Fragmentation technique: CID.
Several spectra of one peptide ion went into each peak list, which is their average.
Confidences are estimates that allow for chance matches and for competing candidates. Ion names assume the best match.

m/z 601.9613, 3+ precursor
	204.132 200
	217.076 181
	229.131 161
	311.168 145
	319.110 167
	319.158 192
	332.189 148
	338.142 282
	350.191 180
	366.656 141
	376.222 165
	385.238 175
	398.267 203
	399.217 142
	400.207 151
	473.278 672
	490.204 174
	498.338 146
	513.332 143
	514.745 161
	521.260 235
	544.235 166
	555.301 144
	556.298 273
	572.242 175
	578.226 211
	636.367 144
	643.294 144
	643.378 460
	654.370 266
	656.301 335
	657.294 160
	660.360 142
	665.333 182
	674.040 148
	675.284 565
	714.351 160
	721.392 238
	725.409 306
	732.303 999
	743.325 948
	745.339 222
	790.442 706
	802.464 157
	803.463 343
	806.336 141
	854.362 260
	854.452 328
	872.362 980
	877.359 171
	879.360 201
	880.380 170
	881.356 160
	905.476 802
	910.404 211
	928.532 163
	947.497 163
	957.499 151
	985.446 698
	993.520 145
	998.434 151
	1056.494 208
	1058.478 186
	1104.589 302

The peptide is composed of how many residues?
Length: 17 residues.

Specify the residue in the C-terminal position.
R (arginine).

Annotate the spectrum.
y5 578.226, y6 +P 675.284, y6++ 338.142, y7 +G 732.303, y7++ 366.656, y8 +F 879.360, b5 555.301, b6 +V 654.370, b7 +A 725.409, b8 +E 854.452, b6-H2O 636.367

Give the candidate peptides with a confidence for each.
1) ELQALVAEAFGPGGEC(+57.02)R (secure, 98%)

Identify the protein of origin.
Anthocyanidin 3-O-glucosyltransferase (BZ1, P16166), residues 442 to 458.

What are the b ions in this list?
b5, b6, b7 and b8.

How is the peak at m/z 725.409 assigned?
m/z 725.409 is assigned as b7, that is, the first 7 residues (ELQALVA), charge 1+.

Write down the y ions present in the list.
y5, y6, y7 and y8.